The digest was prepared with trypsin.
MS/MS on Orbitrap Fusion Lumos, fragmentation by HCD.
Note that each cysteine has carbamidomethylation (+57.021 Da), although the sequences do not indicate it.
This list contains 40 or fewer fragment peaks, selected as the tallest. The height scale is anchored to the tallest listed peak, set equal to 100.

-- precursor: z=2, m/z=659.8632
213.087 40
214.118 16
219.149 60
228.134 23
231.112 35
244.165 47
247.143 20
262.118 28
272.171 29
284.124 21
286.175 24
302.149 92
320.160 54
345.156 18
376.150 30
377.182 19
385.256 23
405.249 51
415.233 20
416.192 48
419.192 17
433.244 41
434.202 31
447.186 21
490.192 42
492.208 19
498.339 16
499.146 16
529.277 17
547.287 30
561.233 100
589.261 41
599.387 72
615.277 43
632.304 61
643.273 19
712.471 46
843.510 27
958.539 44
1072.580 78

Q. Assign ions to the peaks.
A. 219.149 (a2) | 247.143 (b2) | 272.171 (y2) | 385.256 (y3) | 498.339 (y4) | 599.387 (y5) | 712.471 (y6) | 843.510 (y7) | 958.539 (y8) | 1072.580 (y9)

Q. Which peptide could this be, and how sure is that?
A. VFNDMITLLPR
Match confidence: very strong

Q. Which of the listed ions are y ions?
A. y2, y3, y4, y5, y6, y7, y8 and y9.

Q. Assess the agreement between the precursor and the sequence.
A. The theoretical value, m/z 659.8630, yields a relative error of +0.3 ppm.